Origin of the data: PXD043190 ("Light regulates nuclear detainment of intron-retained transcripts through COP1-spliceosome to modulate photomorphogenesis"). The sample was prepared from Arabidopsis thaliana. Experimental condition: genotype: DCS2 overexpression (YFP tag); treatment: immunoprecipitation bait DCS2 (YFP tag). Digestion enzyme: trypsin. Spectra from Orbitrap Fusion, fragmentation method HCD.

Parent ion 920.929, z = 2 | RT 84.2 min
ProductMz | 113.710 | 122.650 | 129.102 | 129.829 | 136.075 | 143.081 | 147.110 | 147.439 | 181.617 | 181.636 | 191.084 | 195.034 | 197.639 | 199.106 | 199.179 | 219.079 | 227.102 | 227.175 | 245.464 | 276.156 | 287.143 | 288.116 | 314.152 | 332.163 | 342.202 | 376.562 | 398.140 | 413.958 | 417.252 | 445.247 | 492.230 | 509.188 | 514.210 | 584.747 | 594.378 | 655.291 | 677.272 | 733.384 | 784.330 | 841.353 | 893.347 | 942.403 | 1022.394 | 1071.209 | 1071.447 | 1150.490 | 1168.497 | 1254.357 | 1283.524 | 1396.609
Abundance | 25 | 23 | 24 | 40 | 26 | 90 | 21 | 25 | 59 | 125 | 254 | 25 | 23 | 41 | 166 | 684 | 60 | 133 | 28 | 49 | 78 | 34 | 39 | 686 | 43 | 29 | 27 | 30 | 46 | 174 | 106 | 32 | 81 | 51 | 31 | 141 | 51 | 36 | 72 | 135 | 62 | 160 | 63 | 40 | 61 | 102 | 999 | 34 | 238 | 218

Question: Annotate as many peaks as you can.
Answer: 147.110 y1 +K, 276.156 y2 +E, 492.230 y4 +SE, 655.291 y5 +Y, 784.330 y6 +E, 841.353 y7 +G, 942.403 y8 +T, 1071.447 y9 +E, 1168.497 y10 +P, 584.747 y10++, 1283.524 y11 +D, 1396.609 y12 +L, 219.079 b2 +SM, 332.163 b3 +L, 445.247 b4 +I, 129.102 y1-H2O, 1150.490 y10-H2O, 314.152 b3-H2O, 191.084 a2, 417.252 a4, 199.106 int PE-CO, 199.179 int LI-CO, 227.102 int PE, 227.175 int LI, 288.116 int ETG, 342.202 int ILD, 509.188 int EYSE, 514.210 int PETGE, 677.272 int PETGEY, 136.075 Imm-Y

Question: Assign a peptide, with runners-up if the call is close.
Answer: SMLILDPETGEYSEEK
Confidence in the match: 99%

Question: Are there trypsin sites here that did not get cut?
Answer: No missed cleavages.

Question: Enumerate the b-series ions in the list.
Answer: b2, b3 and b4.

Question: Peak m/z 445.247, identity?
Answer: The annotation at m/z 445.247 is b4, which stands for the first 4 residues (SMLI), charge 1+.

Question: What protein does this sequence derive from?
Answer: Divinyl chlorophyllide a 8-vinyl-reductase, chloroplastic (DVR, Q1H537), residues 371 to 386 (other genes whose proteins hold it: 1).